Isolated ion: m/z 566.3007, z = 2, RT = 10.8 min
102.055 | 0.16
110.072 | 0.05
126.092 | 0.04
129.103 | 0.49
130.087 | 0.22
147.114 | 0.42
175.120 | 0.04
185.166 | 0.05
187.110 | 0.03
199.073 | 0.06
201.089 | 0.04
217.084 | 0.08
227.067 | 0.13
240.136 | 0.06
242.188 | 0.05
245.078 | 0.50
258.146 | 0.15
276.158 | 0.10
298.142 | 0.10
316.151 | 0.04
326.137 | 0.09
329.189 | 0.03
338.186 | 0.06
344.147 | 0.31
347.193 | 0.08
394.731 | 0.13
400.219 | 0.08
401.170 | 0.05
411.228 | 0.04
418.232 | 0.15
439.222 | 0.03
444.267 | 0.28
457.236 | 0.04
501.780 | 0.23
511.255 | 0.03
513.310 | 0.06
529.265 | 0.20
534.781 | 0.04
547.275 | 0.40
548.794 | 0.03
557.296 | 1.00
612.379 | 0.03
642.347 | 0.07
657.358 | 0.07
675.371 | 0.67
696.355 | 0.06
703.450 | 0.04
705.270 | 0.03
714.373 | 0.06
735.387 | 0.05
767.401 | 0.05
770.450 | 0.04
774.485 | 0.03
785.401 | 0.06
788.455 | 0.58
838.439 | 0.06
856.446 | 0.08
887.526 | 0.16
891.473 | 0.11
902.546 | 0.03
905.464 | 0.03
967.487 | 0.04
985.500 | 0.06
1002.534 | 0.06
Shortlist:
1) EDVLKEAAEK (high)
Explained intensity: 86%
Cleavages seen: 9 of 9
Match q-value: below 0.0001
Protein match: Glutamine synthetase (DEACI_1897, A0A8S0VWU5)
Protein's organism: Acididesulfobacillus acetoxydans
Neutral mass: 1130.587 Da
Assignments:
* 557.296 = prec-H2O++
* 675.371 = y6
* 788.455 = y7
* 245.078 = b2
* 129.103 = y1-H2O
* 147.114 = y1
* 547.275 = y5
* 344.147 = b3
* 444.267 = y8++
* 501.780 = y9++
* 130.087 = y1-NH3
* 529.265 = y5-H2O
* 887.526 = y8
* 102.055 = a1
* 418.232 = y4
* 258.146 = y2-H2O
* 394.731 = y7++
* 227.067 = b2-H2O
* 276.158 = y2
* 326.137 = b3-H2O
* 347.193 = y3
* 400.219 = y4-H2O
* 217.084 = a2
* 856.446 = b8
* 657.358 = y6-H2O
* 338.186 = y6++
* 696.355 = b6-H2O
* 785.401 = b7
* 714.373 = b6
* 838.439 = b8-H2O
* 242.188 = internal LK
* 767.401 = b7-H2O
* 401.170 = internal EAAE
* 967.487 = b9-H2O
* 770.450 = y7-H2O
* 201.089 = internal EA
* 457.236 = b4
* 316.151 = a3
* 439.222 = b4-H2O

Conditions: In terms of species, the sample is from Acididesulfobacillus acetoxydans. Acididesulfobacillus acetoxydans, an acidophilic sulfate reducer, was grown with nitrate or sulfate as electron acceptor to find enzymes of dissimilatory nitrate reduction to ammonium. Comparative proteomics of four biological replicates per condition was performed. Experimental condition: strain: DSM 29876; material: cells; medium: anoxic basal medium with glycerol and yeast extract; time: mid-exponential phase; treatment: nitrate as electron acceptor (20 mM nitrate). The peptides come from proteins digested with trypsin. Acquired on Orbitrap Exploris 480 with HCD.